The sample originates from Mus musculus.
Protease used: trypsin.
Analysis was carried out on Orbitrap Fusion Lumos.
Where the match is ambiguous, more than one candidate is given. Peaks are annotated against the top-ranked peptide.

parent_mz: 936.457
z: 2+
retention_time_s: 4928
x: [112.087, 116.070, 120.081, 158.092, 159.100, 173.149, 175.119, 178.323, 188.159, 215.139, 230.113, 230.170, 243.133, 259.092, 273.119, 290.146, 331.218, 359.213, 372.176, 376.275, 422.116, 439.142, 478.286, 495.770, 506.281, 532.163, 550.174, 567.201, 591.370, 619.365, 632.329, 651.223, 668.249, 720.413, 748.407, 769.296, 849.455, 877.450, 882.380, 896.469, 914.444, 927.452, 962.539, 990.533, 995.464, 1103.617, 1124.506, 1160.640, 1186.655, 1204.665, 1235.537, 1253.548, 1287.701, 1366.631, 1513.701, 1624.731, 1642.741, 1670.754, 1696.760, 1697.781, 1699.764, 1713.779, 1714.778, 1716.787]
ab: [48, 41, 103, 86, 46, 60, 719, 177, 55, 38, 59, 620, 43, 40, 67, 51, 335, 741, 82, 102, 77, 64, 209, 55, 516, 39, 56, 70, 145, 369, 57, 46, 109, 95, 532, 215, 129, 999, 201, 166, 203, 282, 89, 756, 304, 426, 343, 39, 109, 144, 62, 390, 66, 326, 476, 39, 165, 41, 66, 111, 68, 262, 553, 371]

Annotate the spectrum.
175.119 (y1 +R); 290.146 (y2 +D); 439.142 (y3 +C[Methylthio]); 567.201 (y4 +Q); 668.249 (y5 +T); 769.296 (y6 +T); 882.380 (y7 +L); 995.464 (y8 +L); 1124.506 (y9 +E); 1253.548 (y10 +E); 1366.631 (y11 +L); 1513.701 (y12 +F); 359.213 (b1 +[TMT6plex]-Q[Deamidated]); 506.281 (b2 +F); 619.365 (b3 +L); 748.407 (b4 +E); 877.450 (b5 +E); 990.533 (b6 +L); 1103.617 (b7 +L); 1204.665 (b8 +T); 1697.781 (b12); 158.092 (y1-NH3); 273.119 (y2-NH3); 422.116 (y3-NH3); 550.174 (y4-NH3); 651.223 (y5-NH3); 1235.537 (y10-H2O); 1186.655 (b8-H2O); 1287.701 (b9-H2O); 331.218 (a1); 478.286 (a2); 591.370 (a3); 720.413 (a4); 849.455 (a5); 962.539 (a6); 927.452 (prec-H2O 2+); 215.139 (LT internal); 230.113 (TQ internal); 243.133 (LE internal); 259.092 (EE internal); 372.176 (LEE internal); 112.087 (R-NH3 immonium); 120.081 (F immonium); 230.170 (intact tag)

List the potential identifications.
[TMT6plex]-Q[Deamidated]FLEELLTTQC[Methylthio]DR
How sure: high, 99%

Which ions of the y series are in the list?
y1, y2, y3, y4, y5, y6, y7, y8, y9, y10, y11 and y12.

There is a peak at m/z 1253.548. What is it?
The ion y10 accounts for m/z 1253.548: the last 10 residues (EELLTTQCDR), charge 1+.

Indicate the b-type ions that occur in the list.
b1, b2, b3, b4, b5, b6, b7, b8 and b12.

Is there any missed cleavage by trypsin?
Zero missed sites.